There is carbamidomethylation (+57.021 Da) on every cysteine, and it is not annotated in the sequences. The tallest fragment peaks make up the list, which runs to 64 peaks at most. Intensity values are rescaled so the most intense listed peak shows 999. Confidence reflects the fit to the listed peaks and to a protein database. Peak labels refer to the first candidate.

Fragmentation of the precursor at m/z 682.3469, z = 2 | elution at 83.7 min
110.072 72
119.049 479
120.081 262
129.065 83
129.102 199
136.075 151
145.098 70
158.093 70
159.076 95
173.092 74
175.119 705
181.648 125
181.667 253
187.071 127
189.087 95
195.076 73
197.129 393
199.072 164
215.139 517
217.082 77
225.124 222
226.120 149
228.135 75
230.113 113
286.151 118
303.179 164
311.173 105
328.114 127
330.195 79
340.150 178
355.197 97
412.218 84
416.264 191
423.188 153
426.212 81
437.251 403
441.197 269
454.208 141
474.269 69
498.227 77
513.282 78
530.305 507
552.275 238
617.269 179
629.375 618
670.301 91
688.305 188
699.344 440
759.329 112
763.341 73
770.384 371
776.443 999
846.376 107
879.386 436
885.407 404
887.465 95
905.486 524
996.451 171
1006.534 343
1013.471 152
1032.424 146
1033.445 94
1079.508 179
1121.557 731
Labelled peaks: y1 +R = 175.119; y2 +Q = 303.179; y3 +L = 416.264; y4 +N = 530.305; y5 +V = 629.375; y6 +F = 776.443; y7 +E = 905.486; y8 +T = 1006.534; y9 +D = 1121.557; y1-NH3 = 158.093; y2-NH3 = 286.151; y4-NH3 = 513.282; y9-H2O++ = 552.275; b2-H2O = 225.124; b3-H2O = 340.150; b4-H2O = 441.197; a2 = 215.139; int. DT-CO = 189.087; int. DT-H2O = 199.072; int. DT = 217.082; int. NL = 228.135; int. FVNL = 474.269; F immonium = 120.081
Interpretation: ELDTEFVNLQR
Probability correct: 0.99
Not ruled out: none
Chemical formula: C59H94N16O21
Error: +1.0 ppm
Intensity explained: 51%
Cleavages seen: 9 of 10
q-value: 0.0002
Neutral mass: 1362.679 Da
Order taken from the database: E1-L2
Probable co-eluting peptide: SGTAHYAASGEQDAFDYVR, 3+, precursor 682.30. Ions: y3 = 437.251; b5 = 454.208; b6 = 617.269; b7 = 688.305; y5 = 699.344; y6 = 770.384; b9 = 846.376; y7 = 885.407; y8 = 1013.471

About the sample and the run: The sample was taken from Mycobacterium tuberculosis H37Rv. Cleavage enzyme: trypsin. Measured on Orbitrap Eclipse.